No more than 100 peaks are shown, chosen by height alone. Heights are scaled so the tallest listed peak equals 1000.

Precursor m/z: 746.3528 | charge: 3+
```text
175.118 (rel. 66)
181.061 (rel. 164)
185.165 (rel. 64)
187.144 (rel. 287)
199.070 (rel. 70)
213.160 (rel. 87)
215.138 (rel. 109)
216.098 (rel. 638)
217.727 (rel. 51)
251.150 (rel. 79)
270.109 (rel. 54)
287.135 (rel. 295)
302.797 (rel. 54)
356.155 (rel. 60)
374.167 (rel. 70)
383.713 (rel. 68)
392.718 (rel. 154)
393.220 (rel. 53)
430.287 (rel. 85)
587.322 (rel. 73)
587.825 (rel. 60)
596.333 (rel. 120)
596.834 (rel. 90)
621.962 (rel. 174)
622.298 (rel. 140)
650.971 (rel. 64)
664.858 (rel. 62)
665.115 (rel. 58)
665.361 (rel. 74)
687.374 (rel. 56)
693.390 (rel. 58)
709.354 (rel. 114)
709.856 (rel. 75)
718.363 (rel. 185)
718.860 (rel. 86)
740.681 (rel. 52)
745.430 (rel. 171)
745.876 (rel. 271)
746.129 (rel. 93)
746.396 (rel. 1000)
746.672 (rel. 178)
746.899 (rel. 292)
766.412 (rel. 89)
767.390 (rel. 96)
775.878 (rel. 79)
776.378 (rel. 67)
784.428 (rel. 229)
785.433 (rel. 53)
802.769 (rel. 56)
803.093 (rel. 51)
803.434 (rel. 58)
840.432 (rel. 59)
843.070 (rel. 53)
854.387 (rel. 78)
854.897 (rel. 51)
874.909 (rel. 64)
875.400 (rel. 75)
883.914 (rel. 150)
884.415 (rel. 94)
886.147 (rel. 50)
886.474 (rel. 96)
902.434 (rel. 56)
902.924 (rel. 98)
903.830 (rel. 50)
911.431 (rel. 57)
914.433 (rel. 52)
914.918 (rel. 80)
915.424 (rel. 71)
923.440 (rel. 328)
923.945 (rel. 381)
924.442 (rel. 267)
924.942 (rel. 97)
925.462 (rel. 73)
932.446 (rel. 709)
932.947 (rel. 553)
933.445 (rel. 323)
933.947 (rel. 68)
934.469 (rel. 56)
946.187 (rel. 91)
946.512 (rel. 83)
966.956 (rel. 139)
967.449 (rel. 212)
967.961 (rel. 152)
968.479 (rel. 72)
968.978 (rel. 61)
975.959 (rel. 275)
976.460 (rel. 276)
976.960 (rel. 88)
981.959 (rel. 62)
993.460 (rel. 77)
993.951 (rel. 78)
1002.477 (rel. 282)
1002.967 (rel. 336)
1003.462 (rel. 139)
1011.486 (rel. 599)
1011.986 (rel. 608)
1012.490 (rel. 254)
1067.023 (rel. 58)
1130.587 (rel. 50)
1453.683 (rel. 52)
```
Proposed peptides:
* SQASPSEDEDTFELRDRVR [almost certain]
Modifications: none | Monoisotopic mass: 2236.0356 Da | Error: +0.4 ppm | Explained intensity: 55% | Protein's organism: Mus musculus | Precursor neutral mass: 2236.037 Da
Ion assignments:
mz,ion
175.12,y1
199.07,b2-NH3
216.10,b2
270.11,b3-NH3
287.14,b3
356.16,b4-H2O
374.17,b4
430.29,y3
587.32,y9-H2O²⁺
587.83,y9-H2O²⁺ iso1
596.33,y9²⁺
596.83,y9²⁺ iso1
650.97,y16³⁺
709.35,y11-H2O²⁺
709.86,y11-H2O²⁺ iso1
718.36,y11²⁺
718.86,y11²⁺ iso1
775.88,y12²⁺
776.38,y12²⁺ iso1
874.91,y14-H2O²⁺
875.40,y14-NH3²⁺
883.91,y14²⁺
884.42,y14²⁺ iso1
923.44,y15-H2O²⁺
923.95,y15-H2O²⁺ iso1
924.44,y15-H2O²⁺ iso2
924.94,y15-H2O²⁺ iso3
932.45,y15²⁺
932.95,y15²⁺ iso1
933.45,y15²⁺ iso2
933.95,y15²⁺ iso3
966.96,y16-H2O²⁺
967.45,y16-NH3²⁺
975.96,y16²⁺
976.46,y16²⁺ iso1
976.96,y16²⁺ iso2
1002.48,y17-H2O²⁺
1011.49,y17²⁺
1011.99,y17²⁺ iso1
1012.49,y17²⁺ iso2

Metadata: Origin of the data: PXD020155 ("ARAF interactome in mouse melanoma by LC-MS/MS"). The material is from Mus musculus. Conditions of this sample: strain: NRAS-mutated mouse melanoma cells; material: cultured melanoma cells; medium: HAM F-12 with 10% fetal bovine serum; extract: anti-ARAF immunoprecipitation, on-bead tryptic digest. Protein cleavage by trypsin. Mass spectrometer Q Exactive HF-X, fragmentation HCD.